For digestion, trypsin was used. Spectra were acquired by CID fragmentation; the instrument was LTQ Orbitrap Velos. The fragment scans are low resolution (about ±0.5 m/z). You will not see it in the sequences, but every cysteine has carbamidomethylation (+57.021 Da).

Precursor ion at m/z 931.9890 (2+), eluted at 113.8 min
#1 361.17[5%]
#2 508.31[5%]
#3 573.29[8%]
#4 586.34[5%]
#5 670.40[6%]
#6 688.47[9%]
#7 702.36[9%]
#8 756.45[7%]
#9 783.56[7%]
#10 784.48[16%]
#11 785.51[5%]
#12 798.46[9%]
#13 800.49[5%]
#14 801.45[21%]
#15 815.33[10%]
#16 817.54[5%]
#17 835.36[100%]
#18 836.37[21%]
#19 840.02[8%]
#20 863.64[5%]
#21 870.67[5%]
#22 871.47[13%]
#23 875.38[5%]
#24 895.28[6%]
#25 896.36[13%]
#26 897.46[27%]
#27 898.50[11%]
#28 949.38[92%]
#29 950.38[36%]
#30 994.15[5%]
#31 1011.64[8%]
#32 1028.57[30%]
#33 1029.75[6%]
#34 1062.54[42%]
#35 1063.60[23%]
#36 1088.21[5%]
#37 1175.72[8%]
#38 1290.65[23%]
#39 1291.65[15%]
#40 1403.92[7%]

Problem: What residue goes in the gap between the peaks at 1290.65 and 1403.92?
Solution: The separation is 113.27, consistent with leucine or isoleucine (L/I) at residue mass 113.08.

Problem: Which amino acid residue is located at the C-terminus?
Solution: Arginine (R).

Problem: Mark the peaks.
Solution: {"y7": 835.36, "y8": 949.38, "y9": 1062.54, "y8 M+1": 950.38, "b9": 1028.57, "b8-NH3": 897.46, "y9 M+1": 1063.60, "y11": 1290.65, "b7": 801.45, "y7 M+1": 836.37, "b7-NH3": 784.48, "y11 M+1": 1291.65, "b8-NH3 M+1": 898.50, "b6": 688.47, "y12++": 702.36, "b9-NH3": 1011.64, "b5": 573.29, "y10": 1175.72, "y12": 1403.92, "b7-H2O": 783.56, "b6-H2O": 670.40, "b9 M+1": 1029.75, "y3": 361.17, "y4": 508.31, "y7-H2O": 817.54, "b7-NH3 M+1": 785.51}

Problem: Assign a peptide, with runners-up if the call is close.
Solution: VVNFIDILNPDDFSVR (prob. 99%)

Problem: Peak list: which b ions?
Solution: b5, b6, b7 and b9.